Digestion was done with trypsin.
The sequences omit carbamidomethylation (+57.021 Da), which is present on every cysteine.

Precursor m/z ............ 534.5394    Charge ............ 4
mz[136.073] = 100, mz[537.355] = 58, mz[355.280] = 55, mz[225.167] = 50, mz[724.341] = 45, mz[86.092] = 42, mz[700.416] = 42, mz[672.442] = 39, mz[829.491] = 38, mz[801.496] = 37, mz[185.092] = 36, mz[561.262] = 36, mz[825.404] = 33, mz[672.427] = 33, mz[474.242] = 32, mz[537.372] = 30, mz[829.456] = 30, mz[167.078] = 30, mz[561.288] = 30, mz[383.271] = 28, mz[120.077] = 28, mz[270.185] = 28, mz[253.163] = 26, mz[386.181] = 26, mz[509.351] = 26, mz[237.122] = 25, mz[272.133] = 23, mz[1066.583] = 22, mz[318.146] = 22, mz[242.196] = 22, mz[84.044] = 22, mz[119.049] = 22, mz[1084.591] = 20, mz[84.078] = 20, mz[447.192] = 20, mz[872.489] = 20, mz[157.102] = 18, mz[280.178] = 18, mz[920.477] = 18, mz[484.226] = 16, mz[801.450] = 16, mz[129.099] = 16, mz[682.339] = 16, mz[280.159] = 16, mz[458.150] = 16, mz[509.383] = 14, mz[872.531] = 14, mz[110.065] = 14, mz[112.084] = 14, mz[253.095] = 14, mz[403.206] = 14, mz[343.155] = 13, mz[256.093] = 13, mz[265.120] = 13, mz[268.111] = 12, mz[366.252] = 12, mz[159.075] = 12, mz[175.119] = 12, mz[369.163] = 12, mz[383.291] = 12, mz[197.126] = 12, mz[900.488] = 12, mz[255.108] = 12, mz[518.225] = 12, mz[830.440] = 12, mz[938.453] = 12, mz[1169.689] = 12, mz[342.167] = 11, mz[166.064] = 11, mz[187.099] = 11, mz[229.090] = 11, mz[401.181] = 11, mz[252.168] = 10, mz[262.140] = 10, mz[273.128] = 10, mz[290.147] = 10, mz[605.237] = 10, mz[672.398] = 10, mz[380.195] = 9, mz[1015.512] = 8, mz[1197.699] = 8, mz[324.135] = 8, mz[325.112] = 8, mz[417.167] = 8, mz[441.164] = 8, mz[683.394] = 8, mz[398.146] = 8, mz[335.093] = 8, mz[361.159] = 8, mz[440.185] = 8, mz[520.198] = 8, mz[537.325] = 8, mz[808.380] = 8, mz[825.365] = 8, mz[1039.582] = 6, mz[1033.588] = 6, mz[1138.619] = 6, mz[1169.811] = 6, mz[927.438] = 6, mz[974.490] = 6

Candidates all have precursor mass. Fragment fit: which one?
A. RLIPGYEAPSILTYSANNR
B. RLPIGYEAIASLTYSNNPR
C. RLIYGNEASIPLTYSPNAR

It is A, RLIPGYEAPSILTYSANNR.

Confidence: firm
Annotated peaks: {"537.355": "b5", "355.280": "a3", "724.341": "y6", "700.416": "b6", "561.262": "y5", "825.404": "y7", "672.427": "a6", "474.242": "y4", "829.456": "b7", "561.288": "y10-NH3++", "383.271": "b3", "270.185": "b2", "253.163": "b2-NH3", "386.181": "y3-NH3", "509.351": "a5", "272.133": "y2-NH3", "1066.583": "b10-H2O", "318.146": "internal-PGY", "242.196": "a2", "84.044": "immonium E-H2O", "1084.591": "b10", "447.192": "internal-PGYE", "872.489": "a8", "920.477": "y8-H2O", "112.084": "immonium R-NH3", "403.206": "y3", "366.252": "b3-NH3", "175.119": "y1", "900.488": "b8", "518.225": "internal-PGYEA", "938.453": "y8", "1197.699": "b11", "683.394": "b6-NH3", "808.380": "y7-NH3", "1138.619": "y10"}